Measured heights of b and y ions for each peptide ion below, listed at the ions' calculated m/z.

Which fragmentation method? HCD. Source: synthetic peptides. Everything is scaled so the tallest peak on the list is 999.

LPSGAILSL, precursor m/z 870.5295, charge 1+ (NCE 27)
{211.144, 30} b2
{219.134, 10} y2
{298.176, 10} b3
{332.218, 20} y3
{355.198, 20} b4
{426.235, 549} b5
{445.302, 10} y4
{539.319, 999} b6
{573.361, 10} y6
{652.403, 529} b7
{660.393, 10} y7
{739.435, 160} b8
{757.445, 120} y8

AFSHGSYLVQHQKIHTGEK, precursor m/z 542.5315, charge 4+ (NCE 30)
{147.113, 170} y1
{219.113, 200} b2
{276.155, 20} y2
{286.145, 50} y5^2+
{306.145, 30} b3
{333.177, 100} y3
{359.865, 120} y9^3+
{432.206, 30} b8^2+
{434.225, 180} y4
{435.574, 90} y11^3+
{443.204, 30} b4
{539.294, 679} y9^2+
{571.283, 190} y5
{575.641, 140} y15^3+
{578.634, 30} b15^3+
{587.257, 90} b6
{603.323, 260} y10^2+
{612.316, 40} b16^3+
{621.327, 460} y16^3+
{650.338, 999} y17^3+
{652.857, 460} y11^2+
{674.338, 170} b18^3+
{684.367, 110} y6
{699.361, 300} y18^3+
{709.399, 200} y12^2+
{750.321, 330} b7
{790.931, 100} y13^2+
{812.462, 140} y7
{834.447, 50} y14^2+
{862.958, 380} y15^2+
{863.405, 500} b8
{940.521, 90} y8
{962.473, 110} b9

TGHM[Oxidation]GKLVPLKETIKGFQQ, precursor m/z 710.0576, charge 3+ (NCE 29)
{147.076, 925} y1
{159.076, 74} b2
{275.135, 222} y2
{296.135, 703} b3
{371.189, 111} b7^2+
{420.723, 444} b8^2+
{422.203, 37} y3
{443.171, 296} b4
{469.250, 148} b9^2+
{479.225, 74} y4
{500.192, 74} b5
{525.792, 222} b10^2+
{539.798, 370} y9^2+
{589.839, 259} b11^2+
{607.320, 481} y5
{628.287, 222} b6
{644.867, 962} y11^2+
{654.361, 222} b12^2+
{694.401, 111} y12^2+
{704.884, 111} b13^2+
{720.404, 296} y6
{741.371, 259} b7
{750.943, 37} y13^2+
{761.427, 148} b14^2+
{821.452, 555} y7
{825.474, 37} b15^2+
{840.440, 999} b8
{843.501, 259} y15^2+
{853.985, 37} b16^2+
{917.019, 148} y16^2+
{927.519, 148} b17^2+
{950.494, 740} y8
{991.548, 148} b18^2+
{1050.576, 185} b10
{1078.589, 407} y9
{1191.673, 111} y10
{1288.726, 370} y11

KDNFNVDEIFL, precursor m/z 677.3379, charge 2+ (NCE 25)
{132.102, 90} y1
{279.170, 999} y2
{392.254, 30} y3
{417.193, 20} b7^2+
{481.714, 160} b8^2+
{505.241, 50} b4
{538.256, 130} b9^2+
{611.791, 60} b10^2+
{619.283, 20} b5
{718.352, 100} b6
{833.379, 50} b7
{962.421, 390} b8
{1075.505, 919} b9
{1222.574, 90} b10

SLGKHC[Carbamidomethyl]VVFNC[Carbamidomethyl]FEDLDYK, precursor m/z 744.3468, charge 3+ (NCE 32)
{147.113, 460} y1
{201.123, 300} b2
{258.145, 40} b3
{262.153, 30} b5^2+
{310.176, 999} y2
{342.168, 230} b6^2+
{386.240, 40} b4
{391.703, 270} b7^2+
{425.203, 430} y3
{441.237, 150} b8^2+
{514.771, 160} b9^2+
{523.299, 50} b5
{538.287, 460} y4
{545.232, 60} y8^2+
{571.792, 100} b10^2+
{602.253, 50} y9^2+
{651.808, 90} b11^2+
{653.314, 420} y5
{683.329, 210} b6
{725.342, 40} b12^2+
{782.357, 699} y6
{847.377, 60} b14^2+
{881.466, 360} b8
{929.425, 589} y7
{961.432, 70} b16^2+
{1015.959, 40} y16^2+
{1028.535, 190} b9
{1072.501, 60} y17^2+
{1142.578, 90} b10
{1203.499, 310} y9
{1350.567, 200} y10
{1449.677, 60} b12

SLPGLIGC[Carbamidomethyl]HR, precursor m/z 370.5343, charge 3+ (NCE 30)
{175.119, 290} y1
{201.123, 190} b2
{236.608, 20} y3^2+
{265.119, 40} y4^2+
{312.178, 120} y2
{321.661, 190} y5^2+
{378.203, 50} y6^2+
{406.713, 210} y7^2+
{455.240, 190} y8^2+
{472.209, 110} y3
{529.230, 999} y4
{642.314, 609} y5
{755.398, 160} y6
{812.420, 509} y7